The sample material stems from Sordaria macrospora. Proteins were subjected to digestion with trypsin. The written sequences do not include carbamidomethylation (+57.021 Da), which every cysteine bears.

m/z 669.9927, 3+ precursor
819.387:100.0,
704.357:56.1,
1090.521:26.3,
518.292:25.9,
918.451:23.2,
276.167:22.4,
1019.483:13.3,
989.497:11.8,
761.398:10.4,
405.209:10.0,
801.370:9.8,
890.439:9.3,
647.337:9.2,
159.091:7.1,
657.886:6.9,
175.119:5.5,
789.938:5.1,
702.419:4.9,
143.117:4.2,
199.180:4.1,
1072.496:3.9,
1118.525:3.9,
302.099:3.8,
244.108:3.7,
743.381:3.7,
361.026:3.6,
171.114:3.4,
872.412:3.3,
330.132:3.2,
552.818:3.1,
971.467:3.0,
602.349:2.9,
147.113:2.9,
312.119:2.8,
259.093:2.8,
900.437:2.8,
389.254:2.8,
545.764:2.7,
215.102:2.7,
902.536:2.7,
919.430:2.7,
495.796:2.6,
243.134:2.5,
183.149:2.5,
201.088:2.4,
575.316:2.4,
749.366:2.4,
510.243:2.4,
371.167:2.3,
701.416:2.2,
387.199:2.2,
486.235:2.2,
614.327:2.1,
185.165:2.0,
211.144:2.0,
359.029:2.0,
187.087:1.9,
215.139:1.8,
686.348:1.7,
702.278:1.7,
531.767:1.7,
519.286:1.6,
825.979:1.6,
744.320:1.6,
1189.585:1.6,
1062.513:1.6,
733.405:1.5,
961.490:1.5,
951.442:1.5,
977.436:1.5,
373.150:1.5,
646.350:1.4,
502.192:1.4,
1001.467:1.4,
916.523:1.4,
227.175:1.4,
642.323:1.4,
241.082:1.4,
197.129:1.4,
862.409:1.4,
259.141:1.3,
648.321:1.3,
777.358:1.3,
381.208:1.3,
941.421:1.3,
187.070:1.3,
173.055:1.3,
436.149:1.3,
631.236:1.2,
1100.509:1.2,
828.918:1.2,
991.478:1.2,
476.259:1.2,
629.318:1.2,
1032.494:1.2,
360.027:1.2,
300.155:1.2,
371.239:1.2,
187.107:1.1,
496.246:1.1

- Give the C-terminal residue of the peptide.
  Arginine, written R.

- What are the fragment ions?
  {"y1+": 175.12, "y3+": 405.21, "y5+": 647.34, "y6+": 704.36, "y7+": 819.39, "y8+": 918.45, "y9+": 989.50, "y10+": 1118.53, "b2+": 276.17, "b3+": 389.25, "b4+": 518.29, "b5+": 575.32, "b6+": 761.40, "b6++": 381.21, "b7+": 890.44, "b8+": 1019.48, "b8++": 510.24, "b9+": 1090.52, "b9++": 545.76, "b10+": 1189.59, "y3-H2O+": 387.20, "y5-H2O+": 629.32, "y6-H2O+": 686.35, "y7-H2O+": 801.37, "y8-H2O+": 900.44, "y9-H2O+": 971.47, "y10-H2O+": 1100.51, "b2-NH3+": 259.14, "b3-H2O+": 371.24, "b6-H2O+": 743.38, "b8-H2O+": 1001.47, "b9-H2O+": 1072.50, "a6+": 733.41, "int. AV-CO": 143.12, "int. AV": 171.11, "int. DG": 173.06, "int. EG": 187.07, "int. VD-CO": 187.11, "int. EA": 201.09, "int. VD": 215.10, "int. IE-CO": 215.14, "int. EE-H2O": 241.08, "int. IE": 243.13, "int. GW": 244.11, "int. EE": 259.09, "int. IEG": 300.16, "int. DGE": 302.10, "int. EEA-H2O": 312.12, "int. EEA": 330.13, "int. EGW": 373.15, "int. IEGW": 486.24, "int. EGWE": 502.19, "W immonium": 159.09}

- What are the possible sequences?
  1) FKIEGWEEAVDGELETR [0.99]

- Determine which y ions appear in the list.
  y1, y3, y5, y6, y7, y8, y9 and y10.

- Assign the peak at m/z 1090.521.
  The ion b9+ accounts for m/z 1090.521: the first 9 residues (FKIEGWEEA), charge 1+.

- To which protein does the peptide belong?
  Uncharacterized protein (SMACR_00736, A0A8S9A4V8), residues 355 to 371.